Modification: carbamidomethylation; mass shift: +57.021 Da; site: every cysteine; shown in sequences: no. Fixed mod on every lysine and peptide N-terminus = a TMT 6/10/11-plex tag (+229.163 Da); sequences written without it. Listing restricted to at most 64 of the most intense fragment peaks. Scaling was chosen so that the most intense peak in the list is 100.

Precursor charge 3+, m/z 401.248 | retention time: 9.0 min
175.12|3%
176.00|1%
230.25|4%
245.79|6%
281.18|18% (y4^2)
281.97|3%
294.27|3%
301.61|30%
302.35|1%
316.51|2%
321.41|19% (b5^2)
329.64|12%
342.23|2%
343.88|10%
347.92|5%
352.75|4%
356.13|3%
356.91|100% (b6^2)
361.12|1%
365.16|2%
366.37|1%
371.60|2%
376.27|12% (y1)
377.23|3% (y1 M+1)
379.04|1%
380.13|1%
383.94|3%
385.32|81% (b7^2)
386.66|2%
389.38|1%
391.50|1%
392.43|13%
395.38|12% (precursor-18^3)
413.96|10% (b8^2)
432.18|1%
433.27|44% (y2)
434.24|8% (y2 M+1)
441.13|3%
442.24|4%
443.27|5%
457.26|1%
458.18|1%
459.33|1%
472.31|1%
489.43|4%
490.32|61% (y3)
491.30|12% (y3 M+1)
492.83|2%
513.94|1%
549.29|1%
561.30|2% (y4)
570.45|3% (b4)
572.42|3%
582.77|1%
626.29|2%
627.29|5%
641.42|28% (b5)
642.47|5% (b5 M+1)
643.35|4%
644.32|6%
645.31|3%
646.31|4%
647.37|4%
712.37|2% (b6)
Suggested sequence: VPSGAAGGK, 0.99
Modified residues: only the fixed ones
Theoretical neutral mass: 1200.7232 Da
Matched intensity: 70%
Cleavages seen: 5 of 8
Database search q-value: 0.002
Source protein: Protein scribble homolog (SCRIB, Q14160)
Protein's organism: Homo sapiens
Order not fixed by the main ion series: V1-G4

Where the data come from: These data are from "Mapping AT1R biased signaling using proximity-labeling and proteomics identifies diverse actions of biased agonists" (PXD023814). The sample was sourced from Homo sapiens. The study maps proteins near the angiotensin II type 1 receptor (AT1R) after stimulation with six ligands of different bias (full agonist, partial agonist, G protein-biased and beta-arrestin-biased agonists) at 90 s, 10 min and 60 min, using APEX peroxidase proximity labeling in receptor-overexpressing cells. Biotinylated proteins were enriched and quantified by multiplexed TMT proteomics, with four independent experiments per time point. Sample conditions: material: cells (streptavidin-enriched proximity-labeled proteins); genotype: doxycycline-inducible AT1R-APEX overexpression; extract: biotin-streptavidin enrichment; method: TMT multiplexed labeling, Orbitrap. For digestion, trypsin was used. Dissociation method: CID. The fragment scans are low resolution (about ±0.5 m/z).